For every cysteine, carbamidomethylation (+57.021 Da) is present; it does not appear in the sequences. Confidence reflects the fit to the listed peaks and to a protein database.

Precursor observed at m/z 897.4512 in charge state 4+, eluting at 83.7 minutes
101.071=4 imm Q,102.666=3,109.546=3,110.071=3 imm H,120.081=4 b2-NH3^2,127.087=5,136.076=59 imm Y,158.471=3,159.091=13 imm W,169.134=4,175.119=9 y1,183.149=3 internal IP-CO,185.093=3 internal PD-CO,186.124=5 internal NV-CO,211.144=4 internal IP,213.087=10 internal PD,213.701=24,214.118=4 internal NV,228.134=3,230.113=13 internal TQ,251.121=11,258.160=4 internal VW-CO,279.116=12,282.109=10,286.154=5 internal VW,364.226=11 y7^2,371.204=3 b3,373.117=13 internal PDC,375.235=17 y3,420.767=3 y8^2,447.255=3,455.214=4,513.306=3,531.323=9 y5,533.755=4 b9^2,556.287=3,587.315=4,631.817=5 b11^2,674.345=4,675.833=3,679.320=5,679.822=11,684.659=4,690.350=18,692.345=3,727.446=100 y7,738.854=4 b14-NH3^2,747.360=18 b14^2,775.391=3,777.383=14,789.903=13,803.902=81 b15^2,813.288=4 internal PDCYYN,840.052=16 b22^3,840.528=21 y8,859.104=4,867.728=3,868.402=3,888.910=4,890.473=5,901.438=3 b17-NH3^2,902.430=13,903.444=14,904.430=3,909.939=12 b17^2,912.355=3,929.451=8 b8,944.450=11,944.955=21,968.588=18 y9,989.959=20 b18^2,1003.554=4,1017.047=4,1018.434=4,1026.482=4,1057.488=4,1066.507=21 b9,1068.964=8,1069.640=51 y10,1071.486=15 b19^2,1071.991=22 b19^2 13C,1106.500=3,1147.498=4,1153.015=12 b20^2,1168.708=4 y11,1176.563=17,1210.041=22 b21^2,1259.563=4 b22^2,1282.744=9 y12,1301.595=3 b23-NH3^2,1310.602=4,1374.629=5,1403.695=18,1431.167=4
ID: RVDGESVWHPVSSGIPDCYYNVTQLPVGVTVR
Estimated confidence: very high, 99%
Could also be: none
Error: +2.3 ppm
Intensity explained: 66%
Bond coverage: 18 of 31
Source protein: Striated muscle-specific serine/threonine-protein kinase (Speg, Q62407)
Taxon: Mus musculus
Residues whose order the peaks leave open: R1-D3, G4-W8, P10-V11, S12-G14, P16-D17, P26-V27, G28-V29, T30-V31

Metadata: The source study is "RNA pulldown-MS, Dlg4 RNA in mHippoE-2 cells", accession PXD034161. Sample from Mus musculus. Recorded for this sample: strain: mHippoE-2; material: hippocampal cell line lysate; extract: RNA pulldown, streptavidin-agarose, biotin elution. The proteins underwent trypsin digestion. The peptides were measured on Q Exactive HF.